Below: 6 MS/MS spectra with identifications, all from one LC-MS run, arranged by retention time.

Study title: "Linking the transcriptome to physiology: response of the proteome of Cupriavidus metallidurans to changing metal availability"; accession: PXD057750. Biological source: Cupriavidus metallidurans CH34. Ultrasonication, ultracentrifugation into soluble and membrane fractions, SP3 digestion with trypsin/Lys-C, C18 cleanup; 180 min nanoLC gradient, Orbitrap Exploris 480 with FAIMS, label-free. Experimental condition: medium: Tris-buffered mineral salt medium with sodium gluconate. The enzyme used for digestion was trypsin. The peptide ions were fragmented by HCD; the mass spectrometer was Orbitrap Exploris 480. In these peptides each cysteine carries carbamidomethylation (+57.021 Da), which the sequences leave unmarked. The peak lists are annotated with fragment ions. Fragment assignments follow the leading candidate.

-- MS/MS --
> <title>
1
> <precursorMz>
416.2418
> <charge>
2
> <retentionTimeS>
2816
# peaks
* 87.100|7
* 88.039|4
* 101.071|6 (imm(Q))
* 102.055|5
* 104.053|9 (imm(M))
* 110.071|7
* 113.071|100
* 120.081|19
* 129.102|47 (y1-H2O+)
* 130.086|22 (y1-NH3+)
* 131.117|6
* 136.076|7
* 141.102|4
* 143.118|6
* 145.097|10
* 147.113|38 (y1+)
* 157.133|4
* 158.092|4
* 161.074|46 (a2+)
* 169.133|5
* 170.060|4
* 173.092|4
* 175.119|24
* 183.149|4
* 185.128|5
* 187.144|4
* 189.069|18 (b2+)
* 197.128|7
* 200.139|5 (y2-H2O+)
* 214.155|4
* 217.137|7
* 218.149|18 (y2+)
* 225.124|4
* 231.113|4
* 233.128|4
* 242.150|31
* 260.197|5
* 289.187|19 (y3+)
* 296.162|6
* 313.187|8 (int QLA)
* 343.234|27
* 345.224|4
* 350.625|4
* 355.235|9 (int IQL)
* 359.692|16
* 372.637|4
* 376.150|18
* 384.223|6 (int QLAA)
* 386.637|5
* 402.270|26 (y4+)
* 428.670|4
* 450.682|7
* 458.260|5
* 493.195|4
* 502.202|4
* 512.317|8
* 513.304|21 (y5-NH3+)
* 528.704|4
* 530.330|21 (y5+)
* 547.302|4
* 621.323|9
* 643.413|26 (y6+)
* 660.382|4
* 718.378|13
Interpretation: GMIQLAAK
Confidence: almost certain
Also possible: n/a
Formula: C36H66N10O10S; Precursor mass error: +0.8 ppm; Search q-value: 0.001; Protein: Tyrosine--tRNA ligase (tyrS, Q1LRC3); Protein positions: 151-158; Protein's organism: Cupriavidus metallidurans; Observed mass: 830.469 Da

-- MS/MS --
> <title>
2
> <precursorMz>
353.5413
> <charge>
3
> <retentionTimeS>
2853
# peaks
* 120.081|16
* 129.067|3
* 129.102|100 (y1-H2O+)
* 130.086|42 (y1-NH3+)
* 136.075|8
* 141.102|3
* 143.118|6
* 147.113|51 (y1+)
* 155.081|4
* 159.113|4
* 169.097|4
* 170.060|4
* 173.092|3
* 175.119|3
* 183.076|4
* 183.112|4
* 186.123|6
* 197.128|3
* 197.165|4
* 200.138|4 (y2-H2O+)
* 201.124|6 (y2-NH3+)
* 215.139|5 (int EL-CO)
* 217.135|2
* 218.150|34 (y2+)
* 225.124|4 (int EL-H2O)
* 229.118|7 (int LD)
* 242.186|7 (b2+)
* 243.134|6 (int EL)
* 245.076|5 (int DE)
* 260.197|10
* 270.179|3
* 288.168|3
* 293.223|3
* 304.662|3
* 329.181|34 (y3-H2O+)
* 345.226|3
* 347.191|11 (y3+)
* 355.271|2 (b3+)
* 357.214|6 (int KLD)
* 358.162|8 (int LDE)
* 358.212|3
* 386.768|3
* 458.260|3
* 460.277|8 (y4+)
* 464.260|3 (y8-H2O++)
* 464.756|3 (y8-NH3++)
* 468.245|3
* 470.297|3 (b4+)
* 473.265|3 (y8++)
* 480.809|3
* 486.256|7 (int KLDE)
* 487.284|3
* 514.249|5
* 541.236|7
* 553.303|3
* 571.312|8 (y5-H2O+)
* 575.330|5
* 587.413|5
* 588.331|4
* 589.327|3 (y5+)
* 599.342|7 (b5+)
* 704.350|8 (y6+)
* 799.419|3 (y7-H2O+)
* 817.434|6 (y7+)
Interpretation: IKLDELEAK
Confidence: almost certain
Also possible: n/a
Formula: C47H83N11O16; Precursor mass error: +0.1 ppm; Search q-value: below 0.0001; Protein: Glutamate synthase [NADPH] large chain (gltB, Q1LI91); Protein positions: 502-510; Protein's organism: Cupriavidus metallidurans; Observed mass: 1057.602 Da

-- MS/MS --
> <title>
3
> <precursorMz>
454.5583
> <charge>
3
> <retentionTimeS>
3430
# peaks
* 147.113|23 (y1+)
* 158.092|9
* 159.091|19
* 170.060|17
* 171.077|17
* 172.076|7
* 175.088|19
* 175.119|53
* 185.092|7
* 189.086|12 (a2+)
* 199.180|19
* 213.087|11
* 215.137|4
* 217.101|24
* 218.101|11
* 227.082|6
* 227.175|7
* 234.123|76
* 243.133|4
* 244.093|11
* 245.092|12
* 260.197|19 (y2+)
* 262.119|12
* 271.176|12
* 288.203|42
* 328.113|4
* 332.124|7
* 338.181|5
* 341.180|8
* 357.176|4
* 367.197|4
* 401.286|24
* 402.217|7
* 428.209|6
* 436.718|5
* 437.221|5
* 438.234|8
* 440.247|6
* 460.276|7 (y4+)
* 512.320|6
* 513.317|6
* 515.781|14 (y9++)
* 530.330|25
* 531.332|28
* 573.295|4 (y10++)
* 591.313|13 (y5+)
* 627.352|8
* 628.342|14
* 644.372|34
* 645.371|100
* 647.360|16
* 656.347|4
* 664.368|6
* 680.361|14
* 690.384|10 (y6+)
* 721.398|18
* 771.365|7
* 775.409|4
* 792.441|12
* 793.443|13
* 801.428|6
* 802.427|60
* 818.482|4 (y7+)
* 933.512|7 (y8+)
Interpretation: TDDPDKVMAELK
Confidence: highly likely
Also possible: n/a
Formula: C57H96N14O22S; Precursor mass error: -1.0 ppm; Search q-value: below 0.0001; Protein: ABC-type transporter, periplasmic component (Rmet_3518, Q1LHI6); Protein positions: 325-336; Protein's organism: Cupriavidus metallidurans; Observed mass: 1360.653 Da

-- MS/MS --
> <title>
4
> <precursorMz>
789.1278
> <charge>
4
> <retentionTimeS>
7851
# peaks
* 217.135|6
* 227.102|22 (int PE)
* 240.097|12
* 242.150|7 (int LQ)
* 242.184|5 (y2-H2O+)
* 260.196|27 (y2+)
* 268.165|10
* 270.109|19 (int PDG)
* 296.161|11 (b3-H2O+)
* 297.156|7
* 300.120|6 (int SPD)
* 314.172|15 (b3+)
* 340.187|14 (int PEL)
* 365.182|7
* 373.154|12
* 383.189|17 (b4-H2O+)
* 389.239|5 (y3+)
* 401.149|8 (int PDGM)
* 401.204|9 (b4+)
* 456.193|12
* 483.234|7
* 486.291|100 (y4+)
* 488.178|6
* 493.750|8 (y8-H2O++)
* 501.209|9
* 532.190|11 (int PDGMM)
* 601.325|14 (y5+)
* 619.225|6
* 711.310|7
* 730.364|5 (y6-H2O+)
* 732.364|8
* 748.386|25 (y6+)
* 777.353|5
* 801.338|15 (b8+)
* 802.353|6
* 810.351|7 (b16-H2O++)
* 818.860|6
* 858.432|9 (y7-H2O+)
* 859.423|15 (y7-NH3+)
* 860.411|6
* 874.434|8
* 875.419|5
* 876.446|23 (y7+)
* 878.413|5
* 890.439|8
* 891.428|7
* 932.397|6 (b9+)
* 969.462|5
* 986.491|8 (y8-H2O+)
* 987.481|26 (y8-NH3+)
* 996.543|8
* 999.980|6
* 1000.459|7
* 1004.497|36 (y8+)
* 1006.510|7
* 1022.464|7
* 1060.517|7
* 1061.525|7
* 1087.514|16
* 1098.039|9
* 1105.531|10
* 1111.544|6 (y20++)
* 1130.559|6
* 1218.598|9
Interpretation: EAISPDGMMPTDGPHTALNTLQQFDPELK
Confidence: highly likely
Also possible: n/a
Formula: C136H213N35O47S2; Precursor mass error: +0.8 ppm; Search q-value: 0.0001; Protein: ABC-type transporter, periplasmic component (Rmet_2122, Q1LLH5); Protein positions: 296-324; Protein's organism: Cupriavidus metallidurans; Observed mass: 3152.482 Da

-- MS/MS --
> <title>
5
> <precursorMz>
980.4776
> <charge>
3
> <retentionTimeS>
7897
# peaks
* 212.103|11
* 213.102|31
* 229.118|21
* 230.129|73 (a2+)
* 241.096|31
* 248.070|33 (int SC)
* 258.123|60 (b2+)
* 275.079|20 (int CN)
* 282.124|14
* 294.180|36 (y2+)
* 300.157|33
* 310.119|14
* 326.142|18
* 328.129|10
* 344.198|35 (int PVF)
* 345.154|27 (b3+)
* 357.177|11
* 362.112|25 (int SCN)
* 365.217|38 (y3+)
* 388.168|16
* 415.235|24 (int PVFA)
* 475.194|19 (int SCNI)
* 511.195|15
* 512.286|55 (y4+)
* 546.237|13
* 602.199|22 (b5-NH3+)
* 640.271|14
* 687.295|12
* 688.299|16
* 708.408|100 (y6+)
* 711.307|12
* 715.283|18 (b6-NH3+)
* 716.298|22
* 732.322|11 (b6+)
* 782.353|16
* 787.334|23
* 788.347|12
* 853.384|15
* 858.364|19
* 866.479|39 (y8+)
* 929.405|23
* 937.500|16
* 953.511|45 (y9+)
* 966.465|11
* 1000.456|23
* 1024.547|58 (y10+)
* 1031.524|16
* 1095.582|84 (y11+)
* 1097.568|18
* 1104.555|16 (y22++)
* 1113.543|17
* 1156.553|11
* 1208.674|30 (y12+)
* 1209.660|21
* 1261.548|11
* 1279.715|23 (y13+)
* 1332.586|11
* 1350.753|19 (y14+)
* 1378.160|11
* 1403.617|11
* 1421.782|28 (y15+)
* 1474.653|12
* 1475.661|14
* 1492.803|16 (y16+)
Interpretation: WASCNIFSTQDHAAAAIAASGTPVFAFK
Confidence: almost certain
Also possible: n/a
Formula: C133H195N35O39S; Precursor mass error: +1.3 ppm; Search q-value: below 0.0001; Protein: Adenosylhomocysteinase (ahcY, Q1LS20); Protein positions: 80-107; Protein's organism: Cupriavidus metallidurans; Observed mass: 2938.411 Da

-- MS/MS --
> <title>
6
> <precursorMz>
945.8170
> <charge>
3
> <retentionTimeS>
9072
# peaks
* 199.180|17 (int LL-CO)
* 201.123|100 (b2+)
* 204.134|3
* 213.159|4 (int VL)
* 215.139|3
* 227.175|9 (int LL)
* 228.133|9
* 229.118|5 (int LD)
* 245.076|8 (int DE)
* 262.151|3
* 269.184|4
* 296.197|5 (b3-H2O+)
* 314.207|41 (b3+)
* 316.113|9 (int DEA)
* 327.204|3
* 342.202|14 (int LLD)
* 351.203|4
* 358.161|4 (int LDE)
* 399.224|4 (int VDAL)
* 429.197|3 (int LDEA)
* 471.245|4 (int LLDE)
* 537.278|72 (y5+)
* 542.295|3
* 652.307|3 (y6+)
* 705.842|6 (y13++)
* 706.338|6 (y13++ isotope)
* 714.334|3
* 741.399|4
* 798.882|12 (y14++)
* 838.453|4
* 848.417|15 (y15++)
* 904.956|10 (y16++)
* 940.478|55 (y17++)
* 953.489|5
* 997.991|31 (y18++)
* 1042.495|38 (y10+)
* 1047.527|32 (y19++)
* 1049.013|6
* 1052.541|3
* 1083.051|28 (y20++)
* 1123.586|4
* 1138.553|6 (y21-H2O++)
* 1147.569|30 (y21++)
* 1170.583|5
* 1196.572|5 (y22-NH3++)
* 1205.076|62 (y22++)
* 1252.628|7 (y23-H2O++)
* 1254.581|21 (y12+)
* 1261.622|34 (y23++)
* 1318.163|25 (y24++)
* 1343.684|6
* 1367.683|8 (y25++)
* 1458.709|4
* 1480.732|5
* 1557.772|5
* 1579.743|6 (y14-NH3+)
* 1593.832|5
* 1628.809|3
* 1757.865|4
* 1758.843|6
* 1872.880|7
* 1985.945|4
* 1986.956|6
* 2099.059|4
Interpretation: TVLLDEAVDALVWRPDGAYVDGTFGR
Confidence: almost certain
Also possible: n/a
Formula: C128H195N33O40; Precursor mass error: +1.9 ppm; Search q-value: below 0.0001; Protein: Ribosomal RNA small subunit methyltransferase H (rsmH, Q1LIL8); Protein positions: 16-41; Protein's organism: Cupriavidus metallidurans; Observed mass: 2834.429 Da